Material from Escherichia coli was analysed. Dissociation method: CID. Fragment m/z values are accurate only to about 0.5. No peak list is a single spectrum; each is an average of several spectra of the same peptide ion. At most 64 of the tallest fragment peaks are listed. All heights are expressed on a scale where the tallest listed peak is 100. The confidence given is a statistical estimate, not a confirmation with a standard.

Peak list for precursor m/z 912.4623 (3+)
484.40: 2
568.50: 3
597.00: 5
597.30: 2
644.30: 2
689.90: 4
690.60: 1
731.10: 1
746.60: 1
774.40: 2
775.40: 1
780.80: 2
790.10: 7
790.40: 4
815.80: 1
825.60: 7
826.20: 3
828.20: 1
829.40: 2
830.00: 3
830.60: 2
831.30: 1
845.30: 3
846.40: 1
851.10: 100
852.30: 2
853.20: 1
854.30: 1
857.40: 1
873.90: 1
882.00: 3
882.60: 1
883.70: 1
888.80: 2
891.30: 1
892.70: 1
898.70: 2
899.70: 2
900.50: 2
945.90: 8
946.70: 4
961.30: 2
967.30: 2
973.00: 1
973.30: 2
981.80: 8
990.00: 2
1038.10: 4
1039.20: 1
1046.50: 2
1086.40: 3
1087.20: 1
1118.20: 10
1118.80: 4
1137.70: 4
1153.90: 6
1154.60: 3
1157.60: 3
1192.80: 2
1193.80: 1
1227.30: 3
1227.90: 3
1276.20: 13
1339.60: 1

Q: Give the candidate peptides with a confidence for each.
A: ANPFAC(cam)IAAGIASLWGPAHGGANEAALK
Conf.: near certain
Competing matches: none found

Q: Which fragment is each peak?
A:
mz,ion
689.90,y14^2
790.10,y16^2
825.60,y17^2
882.00,y18^2
945.90,y20^2
1038.10,y22^2
1118.20,y23^2
851.10,y26^3
774.40,b7
845.30,b8
1086.40,b11
1157.60,b12
775.40,b7 iso1
846.40,b8 iso1